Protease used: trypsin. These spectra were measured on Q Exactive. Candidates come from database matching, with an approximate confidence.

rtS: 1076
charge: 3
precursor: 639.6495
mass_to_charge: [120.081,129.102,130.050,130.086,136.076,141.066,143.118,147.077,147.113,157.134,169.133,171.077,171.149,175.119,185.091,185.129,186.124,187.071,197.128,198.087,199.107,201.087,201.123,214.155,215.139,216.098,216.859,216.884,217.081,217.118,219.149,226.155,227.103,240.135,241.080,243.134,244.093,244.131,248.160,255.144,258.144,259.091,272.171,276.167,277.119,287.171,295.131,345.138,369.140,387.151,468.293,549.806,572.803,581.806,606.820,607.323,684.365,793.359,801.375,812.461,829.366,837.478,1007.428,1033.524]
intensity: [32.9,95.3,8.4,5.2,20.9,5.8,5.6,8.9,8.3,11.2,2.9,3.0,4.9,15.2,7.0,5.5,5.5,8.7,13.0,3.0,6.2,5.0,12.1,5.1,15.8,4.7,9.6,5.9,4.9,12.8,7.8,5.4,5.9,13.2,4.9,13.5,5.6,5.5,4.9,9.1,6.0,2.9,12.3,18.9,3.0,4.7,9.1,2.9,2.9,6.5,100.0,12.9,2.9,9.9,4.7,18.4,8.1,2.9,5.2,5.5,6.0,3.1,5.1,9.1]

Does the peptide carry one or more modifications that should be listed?
None.

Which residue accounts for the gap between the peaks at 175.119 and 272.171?
The difference is 97.052, which corresponds to proline (P), residue mass 97.053.

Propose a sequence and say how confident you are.
  KENAPSSDFEKTDPVPR - 0.99

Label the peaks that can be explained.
{"120.081": "imm F", "175.119": "y(1)", "186.124": "y(3)++", "240.135": "b(2)-H2O", "255.144": "y(2)-NH3", "258.144": "b(2)", "272.171": "y(2)", "387.151": "int(PSSD)", "468.293": "y(4)", "684.365": "y(6)", "801.375": "a(8)", "812.461": "y(7)", "829.366": "b(8)"}